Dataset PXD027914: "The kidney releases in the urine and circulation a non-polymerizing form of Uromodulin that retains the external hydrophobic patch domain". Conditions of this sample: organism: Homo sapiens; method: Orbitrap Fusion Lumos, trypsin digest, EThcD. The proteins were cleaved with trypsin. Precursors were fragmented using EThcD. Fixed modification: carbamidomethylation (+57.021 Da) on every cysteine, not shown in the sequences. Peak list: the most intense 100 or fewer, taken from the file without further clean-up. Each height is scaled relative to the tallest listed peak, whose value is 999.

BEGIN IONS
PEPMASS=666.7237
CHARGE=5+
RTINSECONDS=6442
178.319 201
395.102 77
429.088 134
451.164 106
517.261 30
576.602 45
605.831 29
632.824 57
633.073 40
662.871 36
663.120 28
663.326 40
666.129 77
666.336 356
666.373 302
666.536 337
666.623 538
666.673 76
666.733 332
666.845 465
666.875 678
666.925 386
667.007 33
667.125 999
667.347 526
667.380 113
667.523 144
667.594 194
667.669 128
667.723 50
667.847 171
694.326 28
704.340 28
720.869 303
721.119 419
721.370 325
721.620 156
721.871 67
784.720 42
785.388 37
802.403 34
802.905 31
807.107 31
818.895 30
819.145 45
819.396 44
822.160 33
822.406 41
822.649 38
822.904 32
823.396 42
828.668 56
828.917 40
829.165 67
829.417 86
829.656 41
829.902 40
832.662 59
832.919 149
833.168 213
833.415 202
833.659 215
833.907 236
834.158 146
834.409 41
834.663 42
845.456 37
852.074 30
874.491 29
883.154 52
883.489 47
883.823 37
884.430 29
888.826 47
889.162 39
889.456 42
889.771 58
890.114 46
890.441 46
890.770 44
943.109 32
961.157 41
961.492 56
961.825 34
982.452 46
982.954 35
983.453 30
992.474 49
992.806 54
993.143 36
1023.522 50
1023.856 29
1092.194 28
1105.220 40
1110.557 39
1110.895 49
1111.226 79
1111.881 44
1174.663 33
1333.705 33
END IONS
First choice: VMKEQGTHEGCIEQVYGLFKDSLYGSEPK 99%
Modifications: only the fixed ones; Monoisotopic mass: 3328.5744 Da; Precursor mass error: +2.3 ppm; Cleavages seen: 8 of 28; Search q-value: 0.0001
Peaks accounted for:
- y5, 517.261
- precursor-18^5+, 663.120
- precursor-18^5+ isotope, 663.326
- c12^2+, 694.326
- y13^2+, 720.869
- y13^2+ isotope, 721.370
- y13^2+ 2nd isotope, 721.871
- c20^3+, 784.720
- y14^2+, 802.403
- y14^2+ isotope, 802.905
- c22^3+, 852.074
- c23^3+, 889.771
- c17^2+, 982.452
- c17^2+ isotope, 982.954
- c17^2+ 2nd isotope, 983.453